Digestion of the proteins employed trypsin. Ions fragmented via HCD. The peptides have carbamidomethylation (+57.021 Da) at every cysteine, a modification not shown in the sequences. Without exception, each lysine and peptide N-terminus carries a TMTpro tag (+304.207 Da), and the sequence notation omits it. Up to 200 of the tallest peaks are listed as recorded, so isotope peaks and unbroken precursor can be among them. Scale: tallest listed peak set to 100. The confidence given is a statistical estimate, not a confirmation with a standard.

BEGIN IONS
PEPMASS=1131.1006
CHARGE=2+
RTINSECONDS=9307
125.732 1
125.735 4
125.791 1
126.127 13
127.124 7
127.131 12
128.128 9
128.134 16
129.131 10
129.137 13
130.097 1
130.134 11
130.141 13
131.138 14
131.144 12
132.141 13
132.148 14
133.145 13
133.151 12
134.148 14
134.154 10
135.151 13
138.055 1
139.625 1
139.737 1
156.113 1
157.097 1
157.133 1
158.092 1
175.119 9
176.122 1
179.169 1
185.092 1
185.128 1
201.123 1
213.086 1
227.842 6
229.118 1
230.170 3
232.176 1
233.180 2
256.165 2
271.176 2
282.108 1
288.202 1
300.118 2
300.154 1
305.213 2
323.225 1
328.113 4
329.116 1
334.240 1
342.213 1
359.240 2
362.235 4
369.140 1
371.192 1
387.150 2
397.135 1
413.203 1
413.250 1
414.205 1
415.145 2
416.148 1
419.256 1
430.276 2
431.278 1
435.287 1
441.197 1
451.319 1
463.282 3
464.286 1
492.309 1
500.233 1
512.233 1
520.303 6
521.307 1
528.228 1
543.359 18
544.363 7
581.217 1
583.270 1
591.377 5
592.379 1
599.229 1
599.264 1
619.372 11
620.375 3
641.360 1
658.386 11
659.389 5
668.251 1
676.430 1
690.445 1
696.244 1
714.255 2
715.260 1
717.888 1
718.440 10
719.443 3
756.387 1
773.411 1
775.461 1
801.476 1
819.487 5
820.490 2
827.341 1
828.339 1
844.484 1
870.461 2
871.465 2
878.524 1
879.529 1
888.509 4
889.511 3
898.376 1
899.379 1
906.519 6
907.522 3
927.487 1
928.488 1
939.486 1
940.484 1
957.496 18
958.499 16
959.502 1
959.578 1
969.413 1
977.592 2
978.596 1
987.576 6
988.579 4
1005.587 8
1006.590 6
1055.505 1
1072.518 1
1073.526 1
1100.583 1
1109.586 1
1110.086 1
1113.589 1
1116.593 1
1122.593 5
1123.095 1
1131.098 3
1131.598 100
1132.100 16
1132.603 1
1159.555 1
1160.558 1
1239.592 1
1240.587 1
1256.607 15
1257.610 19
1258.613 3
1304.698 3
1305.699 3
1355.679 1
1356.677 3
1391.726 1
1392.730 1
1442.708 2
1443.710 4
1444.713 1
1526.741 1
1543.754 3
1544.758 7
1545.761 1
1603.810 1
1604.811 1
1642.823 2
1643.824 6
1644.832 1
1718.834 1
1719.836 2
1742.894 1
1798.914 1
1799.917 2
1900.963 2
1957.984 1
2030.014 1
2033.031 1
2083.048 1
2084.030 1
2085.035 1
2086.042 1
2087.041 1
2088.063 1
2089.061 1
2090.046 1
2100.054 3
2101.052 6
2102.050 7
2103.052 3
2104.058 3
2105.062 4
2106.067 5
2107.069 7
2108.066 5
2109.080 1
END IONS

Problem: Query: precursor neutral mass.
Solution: The m/z less the proton mass (1.00728), all multiplied by 2, is 2260.187 Da.

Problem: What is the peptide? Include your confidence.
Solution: GTGVVTSVPSDSPDDIAALR
Probability: 99%

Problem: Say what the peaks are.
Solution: 126.127 = reporter ion, 127.124 = reporter ion, 127.131 = reporter ion, 128.128 = reporter ion, 128.134 = reporter ion, 129.131 = reporter ion, 129.137 = reporter ion, 130.134 = reporter ion, 130.141 = reporter ion, 131.138 = reporter ion, 131.144 = reporter ion, 132.141 = reporter ion, 132.148 = reporter ion, 133.145 = reporter ion, 133.151 = reporter ion, 134.148 = reporter ion, 134.154 = reporter ion, 135.151 = reporter ion, 157.097 = int(GV), 157.133 = int(IA-28), 158.092 = y1-17, 175.119 = y1, 176.122 = y1 iso1, 185.092 = int(PS), 185.128 = int(IA), 201.123 = int(VT), 213.086 = int(PD), 229.118 = int(DI), 256.165 = int(GVV), 271.176 = y2-17, 282.108 = int(PSD-18), 288.202 = y2, 300.118 = int(PSD), 300.154 = int(DIA), 305.213 = intact tag, 328.113 = int(PDD), 329.116 = int(PDD) iso1, 334.240 = a1, 342.213 = y3-17, 359.240 = y3, 362.235 = b1, 371.192 = int(SVPS), 387.150 = int(PSDS), 413.250 = y4-17, 415.145 = int(DSPD), 416.148 = int(DSPD) iso1, 430.276 = y4, 431.278 = y4 iso1, 435.287 = a2, 441.197 = int(PDDI), 463.282 = b2, 464.286 = b2 iso1, 492.309 = a3, 512.233 = int(PDDIA), 520.303 = b3, 521.307 = b3 iso1, 543.359 = y5, 544.363 = y5 iso1, 583.270 = int(PDDIAA), 591.377 = a4, 592.379 = a4 iso1, 599.229 = int(PSDSPD), 619.372 = b4, 620.375 = b4 iso1, 641.360 = y6-17, 658.386 = y6, 659.389 = y6 iso1, 690.445 = a5, 718.440 = b5, 719.443 = b5 iso1, 756.387 = y7-17, 773.411 = y7, 801.476 = b6-18, 819.487 = b6, 820.490 = b6 iso1, 870.461 = y8, 871.465 = y8 iso1, 878.524 = a7, 879.529 = a7 iso1, 888.509 = b7-18, 889.511 = b7-18 iso1, 906.519 = b7, 907.522 = b7 iso1, 939.486 = y9-18, 940.484 = y9-18 iso1, 957.496 = y9, 958.499 = y9 iso1, 959.502 = y9 iso2, 977.592 = a8, 978.596 = a8 iso1, 987.576 = b8-18, 988.579 = b8-18 iso1, 1005.587 = b8, 1006.590 = b8 iso1, 1055.505 = y10-17, 1072.518 = y10, 1073.526 = y10 iso1, 1122.593 = precursor-17^2+, 1123.095 = precursor-17^2+ iso1, 1131.098 = precursor^2+, 1159.555 = y11, 1160.558 = y11 iso1, 1239.592 = y12-17, 1240.587 = y12-17 iso1, 1256.607 = y12, 1257.610 = y12 iso1, 1258.613 = y12 iso2, 1304.698 = b11, 1305.699 = b11 iso1, 1355.679 = y13, 1391.726 = b12, 1392.730 = b12 iso1, 1442.708 = y14, 1526.741 = y15-17, 1543.754 = y15, 1603.810 = b14, 1604.811 = b14 iso1, 1642.823 = y16, 1718.834 = b15, 1798.914 = y18

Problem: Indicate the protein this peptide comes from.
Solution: Leucine--tRNA ligase, cytoplasmic (LARS1, Q9P2J5), residues 385 to 404.

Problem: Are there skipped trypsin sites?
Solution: The peptide contains none.

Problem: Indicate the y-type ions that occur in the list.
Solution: y1, y2, y3, y4, y5, y6, y7, y8, y9, y10, y11, y12, y13, y14, y15, y16 and y18.